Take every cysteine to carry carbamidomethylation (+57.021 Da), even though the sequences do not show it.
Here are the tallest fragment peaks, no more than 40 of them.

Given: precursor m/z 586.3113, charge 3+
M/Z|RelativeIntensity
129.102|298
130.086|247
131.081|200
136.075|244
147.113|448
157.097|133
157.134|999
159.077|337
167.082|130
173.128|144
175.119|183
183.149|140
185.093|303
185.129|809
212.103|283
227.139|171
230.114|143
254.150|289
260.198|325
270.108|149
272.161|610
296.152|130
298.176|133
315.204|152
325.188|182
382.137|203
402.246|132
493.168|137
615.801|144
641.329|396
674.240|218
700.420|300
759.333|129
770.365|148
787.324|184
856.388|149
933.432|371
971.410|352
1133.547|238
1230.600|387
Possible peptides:
  LASALAPSIYEHEDIK (prob. 0.99)
PTMs: none
Formula: C79H125N19O26
Calculated mass: 1755.9043 Da
Precursor error: +4.4 ppm
Bonds covered: 9 of 15
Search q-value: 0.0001
Observed mass: 1755.912 Da
Order taken from the database: L1-A2, A4-A6, S8-I9, H12-D14
Fragment annotation: y1-H2O = 129.10, y1-NH3 = 130.09, AS-CO internal = 131.08, Y immonium = 136.08, y1 = 147.11, PS-CO internal = 157.10, a2 = 157.13, AS internal = 159.08, PS-H2O internal = 167.08, PS internal = 185.09, b2 = 185.13, ASA-H2O internal = 212.10, ASA internal = 230.11, b3-H2O = 254.15, y2 = 260.20, b3 = 272.16, PSI internal = 298.18, b4-H2O = 325.19, HED internal = 382.14, y10 2+ = 615.80, y5 = 641.33, y6 = 770.37, y7 = 933.43, y9 = 1133.55, y10 = 1230.60

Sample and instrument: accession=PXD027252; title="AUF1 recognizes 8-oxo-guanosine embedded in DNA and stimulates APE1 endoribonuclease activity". The sample was obtained from Homo sapiens. The proteins had been digested by trypsin. MS2 spectra: HCD, acquired on Q Exactive.